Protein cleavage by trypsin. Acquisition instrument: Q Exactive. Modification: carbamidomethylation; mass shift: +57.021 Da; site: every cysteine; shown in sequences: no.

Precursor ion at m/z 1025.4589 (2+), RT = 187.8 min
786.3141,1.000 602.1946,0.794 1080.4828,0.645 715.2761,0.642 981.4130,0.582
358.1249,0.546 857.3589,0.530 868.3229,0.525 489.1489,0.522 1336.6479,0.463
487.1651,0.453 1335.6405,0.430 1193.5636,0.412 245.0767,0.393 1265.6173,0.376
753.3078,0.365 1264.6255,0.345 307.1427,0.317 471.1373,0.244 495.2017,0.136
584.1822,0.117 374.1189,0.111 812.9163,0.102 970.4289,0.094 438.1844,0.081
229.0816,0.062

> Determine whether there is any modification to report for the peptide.
Yes. To report: acetylation on the N-terminus.

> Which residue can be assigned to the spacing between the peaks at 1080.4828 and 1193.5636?
The difference is 113.0808, which corresponds to leucine or isoleucine (L/I), residue mass 113.0841.

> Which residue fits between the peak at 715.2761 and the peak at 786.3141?
Observed difference: 71.0380. Matching residue: alanine (A). Residue mass: 71.0371.

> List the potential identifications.
[+42.0106]-ADEEDIAALVIDNGSGMCK - 99%

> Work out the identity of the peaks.
786.3141 → b7
602.1946 → b5
1080.4828 → y10
715.2761 → b6
981.4130 → y9
358.1249 → b3
857.3589 → b8
868.3229 → y8
489.1489 → internal DEED
1336.6479 → y13 iso1
487.1651 → b4
1335.6405 → y13
1193.5636 → y11
245.0767 → internal DE
753.3078 → y7
307.1427 → y2
495.2017 → y4
584.1822 → b5-H2O
374.1189 → internal DEE
970.4289 → b9
438.1844 → y3
229.0816 → b2

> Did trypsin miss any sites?
No site was missed.

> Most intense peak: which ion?
m/z: 786.3141 | Ion: b7 | Description: the first 7 residues (ADEEDIA), charge 1+

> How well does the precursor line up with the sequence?
Theory gives m/z 1025.4588; the error is then +0.1 ppm.

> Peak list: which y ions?
y2, y3, y4, y7, y8, y9, y10, y11 and y13.